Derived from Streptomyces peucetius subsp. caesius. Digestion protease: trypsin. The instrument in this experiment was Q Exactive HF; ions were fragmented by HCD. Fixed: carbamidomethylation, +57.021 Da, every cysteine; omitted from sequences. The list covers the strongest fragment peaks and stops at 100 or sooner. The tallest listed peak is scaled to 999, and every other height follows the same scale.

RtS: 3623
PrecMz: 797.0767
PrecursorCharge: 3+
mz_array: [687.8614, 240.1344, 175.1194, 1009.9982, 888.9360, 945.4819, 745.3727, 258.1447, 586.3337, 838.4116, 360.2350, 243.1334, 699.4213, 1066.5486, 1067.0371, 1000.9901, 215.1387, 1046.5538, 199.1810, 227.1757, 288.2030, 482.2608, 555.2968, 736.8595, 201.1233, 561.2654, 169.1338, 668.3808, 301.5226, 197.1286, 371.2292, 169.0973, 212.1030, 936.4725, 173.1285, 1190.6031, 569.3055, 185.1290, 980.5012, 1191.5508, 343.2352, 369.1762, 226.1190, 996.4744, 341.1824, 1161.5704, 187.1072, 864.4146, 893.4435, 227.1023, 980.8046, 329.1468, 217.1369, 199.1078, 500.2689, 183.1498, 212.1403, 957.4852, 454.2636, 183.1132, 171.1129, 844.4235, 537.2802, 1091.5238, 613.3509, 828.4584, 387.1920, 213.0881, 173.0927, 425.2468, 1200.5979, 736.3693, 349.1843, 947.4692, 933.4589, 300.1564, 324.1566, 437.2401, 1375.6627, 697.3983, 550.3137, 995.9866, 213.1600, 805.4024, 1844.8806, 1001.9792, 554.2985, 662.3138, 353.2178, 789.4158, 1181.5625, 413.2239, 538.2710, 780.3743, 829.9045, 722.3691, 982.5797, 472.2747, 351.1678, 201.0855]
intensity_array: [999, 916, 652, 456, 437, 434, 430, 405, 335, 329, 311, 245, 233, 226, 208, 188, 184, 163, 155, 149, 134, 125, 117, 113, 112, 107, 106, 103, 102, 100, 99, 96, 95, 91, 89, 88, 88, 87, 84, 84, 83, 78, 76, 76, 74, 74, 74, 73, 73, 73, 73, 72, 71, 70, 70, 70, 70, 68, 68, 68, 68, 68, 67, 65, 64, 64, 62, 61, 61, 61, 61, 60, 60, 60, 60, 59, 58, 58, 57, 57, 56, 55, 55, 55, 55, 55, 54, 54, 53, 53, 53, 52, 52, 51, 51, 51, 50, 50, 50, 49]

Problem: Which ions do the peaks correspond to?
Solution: 175.1194 = y1, 360.2350 = y3, 586.3337 = y5, 699.4213 = y6, 828.4584 = y7, 1046.5538 = y9, 1161.5704 = y10, 687.8614 = y12++, 745.3727 = y13++, 838.4116 = y14++, 888.9360 = y15++, 945.4819 = y16++, 1009.9982 = y17++, 1066.5486 = y18++, 258.1447 = b3, 371.2292 = b4, 500.2689 = b5, 613.3509 = b6, 569.3055 = y5-NH3, 736.3693 = y13-H2O++, 736.8595 = y13-NH3++, 829.9045 = y14-NH3++, 936.4725 = y16-H2O++, 1000.9901 = y17-H2O++, 240.1344 = b3-H2O, 353.2178 = b4-H2O, 482.2608 = b5-H2O, 893.4435 = b16-H2O++, 343.2352 = a4, 472.2747 = a5, 173.1285 = internal-SL-CO, 183.1132 = internal-SL-H2O, 197.1286 = internal-LT-H2O, 199.1078 = internal-PE-CO, 199.1810 = internal-LL-CO, 201.1233 = internal-SL, 215.1387 = internal-LT, 227.1023 = internal-PE, 227.1757 = internal-LL, 243.1334 = internal-LE

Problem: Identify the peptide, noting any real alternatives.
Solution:
* GSLLELTWN[Deamidated]GRDAFELPEGKR - 99%

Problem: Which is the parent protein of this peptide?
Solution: fumarylacetoacetase (fahA, A0ABY6I9W1), residues 352 to 372.

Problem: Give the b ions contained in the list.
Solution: b3, b4, b5 and b6.

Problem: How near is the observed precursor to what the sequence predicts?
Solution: That is an error of +0.4 ppm, since the calculated m/z is 797.0764.